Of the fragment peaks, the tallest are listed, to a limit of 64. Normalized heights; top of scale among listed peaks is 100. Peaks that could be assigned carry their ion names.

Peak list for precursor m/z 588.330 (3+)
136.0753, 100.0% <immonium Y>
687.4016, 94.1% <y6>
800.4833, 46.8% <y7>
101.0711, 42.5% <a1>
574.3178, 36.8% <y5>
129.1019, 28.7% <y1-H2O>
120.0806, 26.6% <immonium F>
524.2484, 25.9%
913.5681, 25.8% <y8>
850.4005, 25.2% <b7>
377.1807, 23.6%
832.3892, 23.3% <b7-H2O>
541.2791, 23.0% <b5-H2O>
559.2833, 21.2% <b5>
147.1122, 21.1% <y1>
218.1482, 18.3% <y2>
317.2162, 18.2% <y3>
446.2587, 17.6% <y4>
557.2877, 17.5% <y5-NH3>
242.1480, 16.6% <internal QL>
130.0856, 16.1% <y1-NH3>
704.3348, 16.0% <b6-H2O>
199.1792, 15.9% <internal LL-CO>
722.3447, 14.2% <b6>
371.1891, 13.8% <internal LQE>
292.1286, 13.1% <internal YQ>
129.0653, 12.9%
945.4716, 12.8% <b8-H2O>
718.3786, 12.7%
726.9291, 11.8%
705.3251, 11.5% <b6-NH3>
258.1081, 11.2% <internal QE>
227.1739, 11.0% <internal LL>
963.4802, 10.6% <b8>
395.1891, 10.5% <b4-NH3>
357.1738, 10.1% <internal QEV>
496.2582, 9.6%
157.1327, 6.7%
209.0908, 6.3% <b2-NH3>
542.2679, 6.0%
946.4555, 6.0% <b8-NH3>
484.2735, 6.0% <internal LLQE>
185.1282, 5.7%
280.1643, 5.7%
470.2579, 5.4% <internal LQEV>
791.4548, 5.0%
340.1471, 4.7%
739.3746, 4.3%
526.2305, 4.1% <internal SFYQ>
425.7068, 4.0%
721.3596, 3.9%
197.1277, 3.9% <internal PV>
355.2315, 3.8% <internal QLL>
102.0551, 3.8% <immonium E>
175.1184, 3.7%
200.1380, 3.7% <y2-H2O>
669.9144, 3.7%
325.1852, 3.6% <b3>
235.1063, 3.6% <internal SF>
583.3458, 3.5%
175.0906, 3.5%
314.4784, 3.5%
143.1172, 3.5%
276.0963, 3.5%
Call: QPVSFYQLLLQEVAK
Assignment confidence: 99%
Close rivals: none found
Modifications: none; Elemental formula: C83H131N19O23; Bonds covered: 11 of 14; From protein: Fibronectin type III domain-containing protein 8 (FNDC8, Q8TC99); Precursor neutral mass: 1761.968 Da; Order not fixed by the main ion series: Q1-V3, S4-F5

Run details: In terms of species, the sample is from Homo sapiens. enzyme=trypsin. Fragmented using HCD.